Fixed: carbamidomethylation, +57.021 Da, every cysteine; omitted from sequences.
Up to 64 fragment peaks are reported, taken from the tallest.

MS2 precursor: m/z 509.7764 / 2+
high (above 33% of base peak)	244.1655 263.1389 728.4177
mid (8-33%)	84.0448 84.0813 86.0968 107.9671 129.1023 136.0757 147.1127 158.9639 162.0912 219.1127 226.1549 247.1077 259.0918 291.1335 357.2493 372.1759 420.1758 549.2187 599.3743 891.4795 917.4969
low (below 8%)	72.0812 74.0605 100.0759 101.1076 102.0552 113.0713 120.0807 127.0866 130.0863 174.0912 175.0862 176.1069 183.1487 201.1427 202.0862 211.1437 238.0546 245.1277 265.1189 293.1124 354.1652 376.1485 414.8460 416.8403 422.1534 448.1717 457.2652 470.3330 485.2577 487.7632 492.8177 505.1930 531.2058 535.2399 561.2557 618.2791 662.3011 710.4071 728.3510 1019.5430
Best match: GM(ox)IACIIPK
ID confidence: confident
Other possibilities: none in contention
Mods: oxidation on M2
Precursor error: +3.1 ppm
Explained intensity: 33%
Bond coverage: 4 of 8
Measured neutral mass: 1017.538 Da
Residues the ladder does not order: G1-C5
Identified fragments:
147.1127 → y1
244.1655 → y2
357.2493 → y3
470.3330 → y4
549.2187 → b5
662.3011 → b6
129.1023 → y1-18
130.0863 → y1-17
226.1549 → y2-18
531.2058 → b5-18
84.0813 → imm K-17
86.0968 → imm L/I
101.1076 → imm K

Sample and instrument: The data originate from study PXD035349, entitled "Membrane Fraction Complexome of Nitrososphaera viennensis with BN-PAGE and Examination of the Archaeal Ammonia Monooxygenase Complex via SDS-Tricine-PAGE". This one is from Nitrososphaera viennensis EN76. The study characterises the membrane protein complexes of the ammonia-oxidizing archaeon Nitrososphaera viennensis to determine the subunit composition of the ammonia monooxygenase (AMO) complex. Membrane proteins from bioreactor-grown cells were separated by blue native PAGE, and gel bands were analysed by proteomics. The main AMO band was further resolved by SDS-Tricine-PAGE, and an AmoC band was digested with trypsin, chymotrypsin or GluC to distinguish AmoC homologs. Conditions of this sample: strain: EN76; material: membrane fraction; medium: freshwater medium with ammonium chloride and pyruvate; setting: continuous bioreactor culture; extract: n-dodecyl-beta-D-maltoside solubilised membrane proteins, gel bands. The peptides result from digestion with trypsin. Which instrument? Q Exactive HF. Fragment peaks have been charge-reduced to 1+ wherever their charge could be determined.